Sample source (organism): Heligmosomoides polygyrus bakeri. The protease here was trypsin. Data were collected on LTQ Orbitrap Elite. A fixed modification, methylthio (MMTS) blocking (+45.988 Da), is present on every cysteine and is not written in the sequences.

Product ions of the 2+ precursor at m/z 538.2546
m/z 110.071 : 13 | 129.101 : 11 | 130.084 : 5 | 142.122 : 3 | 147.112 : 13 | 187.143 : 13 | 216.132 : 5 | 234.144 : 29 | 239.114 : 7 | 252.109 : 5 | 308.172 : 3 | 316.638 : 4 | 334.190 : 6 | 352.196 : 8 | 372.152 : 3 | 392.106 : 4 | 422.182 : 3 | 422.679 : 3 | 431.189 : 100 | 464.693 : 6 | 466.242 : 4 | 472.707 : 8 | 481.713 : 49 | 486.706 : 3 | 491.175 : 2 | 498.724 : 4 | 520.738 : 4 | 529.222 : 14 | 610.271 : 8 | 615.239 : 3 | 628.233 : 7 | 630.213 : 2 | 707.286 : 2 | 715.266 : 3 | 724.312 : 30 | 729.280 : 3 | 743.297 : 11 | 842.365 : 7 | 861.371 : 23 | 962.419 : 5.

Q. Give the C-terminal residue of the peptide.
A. K, that is, lysine.

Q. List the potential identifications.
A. LTHNCQVSK [high]

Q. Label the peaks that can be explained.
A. y7++ at 431.189 | y8++ at 481.713 | y6+ at 724.312 | y2+ at 234.144 | y7+ at 861.371 | a2+ at 187.143 | imm H at 110.071 | y1+ at 147.112 | y1-H2O+ at 129.101 | b6+ at 743.297 | b3+ at 352.196 | y8-H2O++ at 472.707 | y5+ at 610.271 | b7+ at 842.365 | TH internal at 239.114 | b3-H2O+ at 334.190 | y1-NH3+ at 130.084 | y8+ at 962.419 | y2-H2O+ at 216.132 | HN internal at 252.109 | NCQ internal at 392.106 | b4+ at 466.242 | b6++ at 372.152 | y7-NH3++ at 422.679 | y7-H2O++ at 422.182 | b5+ at 615.239 | y6-NH3+ at 707.286 | NCQV internal at 491.175

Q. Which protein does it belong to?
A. Transthyretin-like family protein (HPBE_LOCUS9296, A0A183FP04), residues 85 to 93.

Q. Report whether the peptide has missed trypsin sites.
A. Zero.

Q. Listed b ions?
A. b3, b4, b5, b6 and b7.